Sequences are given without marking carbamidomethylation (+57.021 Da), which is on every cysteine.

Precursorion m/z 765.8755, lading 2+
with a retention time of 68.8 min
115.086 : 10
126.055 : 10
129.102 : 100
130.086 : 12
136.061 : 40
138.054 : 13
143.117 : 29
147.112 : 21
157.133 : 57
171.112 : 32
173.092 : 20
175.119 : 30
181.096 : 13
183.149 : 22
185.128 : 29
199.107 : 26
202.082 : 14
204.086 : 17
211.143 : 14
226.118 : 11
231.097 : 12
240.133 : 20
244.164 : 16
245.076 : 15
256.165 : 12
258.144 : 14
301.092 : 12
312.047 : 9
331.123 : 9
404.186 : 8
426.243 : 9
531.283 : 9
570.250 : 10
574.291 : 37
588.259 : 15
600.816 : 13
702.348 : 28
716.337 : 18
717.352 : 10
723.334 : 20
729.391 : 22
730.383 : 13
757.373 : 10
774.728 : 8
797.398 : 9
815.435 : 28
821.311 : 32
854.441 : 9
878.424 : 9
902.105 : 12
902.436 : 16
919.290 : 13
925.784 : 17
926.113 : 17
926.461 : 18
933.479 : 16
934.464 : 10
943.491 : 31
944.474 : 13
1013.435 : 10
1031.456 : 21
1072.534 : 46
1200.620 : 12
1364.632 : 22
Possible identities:
- SNEKEQLQGLNDR - very high, 99%
Modifications: none; Calculated mass: 1529.7434 Da; Matched intensity: 24%; Bonds covered: 9 of 12; Measured neutral mass: 1529.736 Da; Stretches of unproven order: S1-N2, G9-L10, N11-D12
Fragment annotation: {"175.119": "y1", "404.186": "y3", "574.291": "y5", "702.348": "y6", "815.435": "y7", "943.491": "y8", "1072.534": "y9", "1200.620": "y10", "600.816": "y10++", "202.082": "b2", "331.123": "b3", "588.259": "b5", "926.461": "y8-NH3", "570.250": "b5-H2O"}

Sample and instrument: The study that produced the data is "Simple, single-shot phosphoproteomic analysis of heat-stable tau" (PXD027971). Organisms in this study: Macaca mulatta and Rattus norvegicus. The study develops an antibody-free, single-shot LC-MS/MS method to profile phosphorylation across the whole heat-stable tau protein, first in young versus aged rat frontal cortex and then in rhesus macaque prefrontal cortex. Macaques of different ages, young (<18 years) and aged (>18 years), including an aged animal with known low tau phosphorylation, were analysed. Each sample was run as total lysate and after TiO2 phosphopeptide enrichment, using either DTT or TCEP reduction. The sample: material: dorsolateral prefrontal cortex; time: 15.5 years of age; age group: young; extract: heat-stable fraction, TiO2 phosphopeptide enrichment. The enzyme used for digestion was trypsin. Instrument of acquisition: Q Exactive.